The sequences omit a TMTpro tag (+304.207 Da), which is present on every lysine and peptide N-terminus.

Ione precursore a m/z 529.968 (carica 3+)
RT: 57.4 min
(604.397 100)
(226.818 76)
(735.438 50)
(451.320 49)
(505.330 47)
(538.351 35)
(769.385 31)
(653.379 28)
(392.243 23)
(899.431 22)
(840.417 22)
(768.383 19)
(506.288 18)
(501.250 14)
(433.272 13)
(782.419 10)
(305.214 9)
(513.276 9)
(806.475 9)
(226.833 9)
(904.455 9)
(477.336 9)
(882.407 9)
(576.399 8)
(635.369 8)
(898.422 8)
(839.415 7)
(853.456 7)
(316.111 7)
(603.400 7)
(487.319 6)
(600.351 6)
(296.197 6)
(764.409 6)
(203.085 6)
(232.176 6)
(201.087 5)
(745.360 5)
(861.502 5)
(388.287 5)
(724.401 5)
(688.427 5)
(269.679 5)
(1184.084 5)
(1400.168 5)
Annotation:
451.320,y1 +K
538.351,y2 +S
269.679,y2^2+
653.379,y3 +D
782.419,y4 +E
853.456,y5 +A
392.243,b1 +S
505.330,b2 +I
604.397,b3 +V
735.438,b4 +M
806.475,b5 +A
635.369,y3-18
764.409,y4-18
487.319,b2-18
477.336,a2
576.399,a3
201.087,AE internal
203.085,MA internal
316.111,AED internal
305.214,whole tag
Top hit: SIVMAEDSK
Confidence: 99%
Competing matches: nothing close
Formula: C56[13C]14H120N12[15N]4O22S
Monoisotopic mass: 1586.8835 Da
Explained intensity: 57%
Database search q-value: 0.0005
From protein: LPS export ABC transporter permease LptG (Bd2760, Q6MJL5)
Protein's organism: Bdellovibrio bacteriovorus
Measured neutral mass: 1586.882 Da

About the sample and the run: The material is from Bdellovibrio bacteriovorus HD100. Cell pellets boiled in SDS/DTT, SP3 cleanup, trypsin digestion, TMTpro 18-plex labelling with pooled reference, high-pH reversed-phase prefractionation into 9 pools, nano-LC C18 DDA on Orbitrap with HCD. The digestion used trypsin. The data come from Orbitrap Fusion Lumos.